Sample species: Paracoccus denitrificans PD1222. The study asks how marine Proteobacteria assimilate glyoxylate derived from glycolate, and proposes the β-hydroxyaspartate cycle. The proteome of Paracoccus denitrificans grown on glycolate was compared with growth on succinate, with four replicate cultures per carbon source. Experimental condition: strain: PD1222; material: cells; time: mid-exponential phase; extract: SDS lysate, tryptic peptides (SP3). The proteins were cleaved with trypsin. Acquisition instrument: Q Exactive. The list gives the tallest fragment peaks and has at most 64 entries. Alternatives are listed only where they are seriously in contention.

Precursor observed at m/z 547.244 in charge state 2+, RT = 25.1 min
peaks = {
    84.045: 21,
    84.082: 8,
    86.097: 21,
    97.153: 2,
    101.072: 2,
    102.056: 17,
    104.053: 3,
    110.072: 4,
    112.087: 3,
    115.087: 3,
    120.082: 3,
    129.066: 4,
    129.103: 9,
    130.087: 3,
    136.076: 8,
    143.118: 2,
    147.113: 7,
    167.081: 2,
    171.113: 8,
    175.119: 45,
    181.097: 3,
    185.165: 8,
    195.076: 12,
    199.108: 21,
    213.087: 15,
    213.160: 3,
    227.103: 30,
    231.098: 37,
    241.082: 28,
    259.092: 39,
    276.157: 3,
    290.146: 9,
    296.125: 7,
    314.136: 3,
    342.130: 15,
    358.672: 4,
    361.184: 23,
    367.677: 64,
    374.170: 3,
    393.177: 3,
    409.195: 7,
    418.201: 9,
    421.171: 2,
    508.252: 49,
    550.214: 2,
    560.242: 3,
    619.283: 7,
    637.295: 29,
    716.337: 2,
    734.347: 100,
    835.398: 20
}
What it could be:
- EETPEFADR, 0.99
Modifications: none
Formula: C46H68N12O19
Theoretical neutral mass: 1092.4724 Da
Explained intensity: 81%
Cleavages seen: 7 of 8
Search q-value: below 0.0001
Ion assignments: 84.045 (imm(E-H2O)), 102.056 (a1+), 112.087 (imm(R-NH3)), 120.082 (imm(F)), 171.113 (internal-TP-CO), 175.119 (y1+), 181.097 (internal-TP-H2O), 199.108 (internal-TP), 227.103 (internal-PE), 231.098 (a2+), 241.082 (b2-H2O+), 259.092 (b2+), 290.146 (y2+), 342.130 (b3-H2O+), 358.672 (y6-H2O++), 361.184 (y3+), 367.677 (y6++), 374.170 (internal-PEF), 409.195 (y7-H2O++), 418.201 (y7++), 508.252 (y4+), 619.283 (y5-H2O+), 637.295 (y5+), 716.337 (y6-H2O+), 734.347 (y6+), 835.398 (y7+)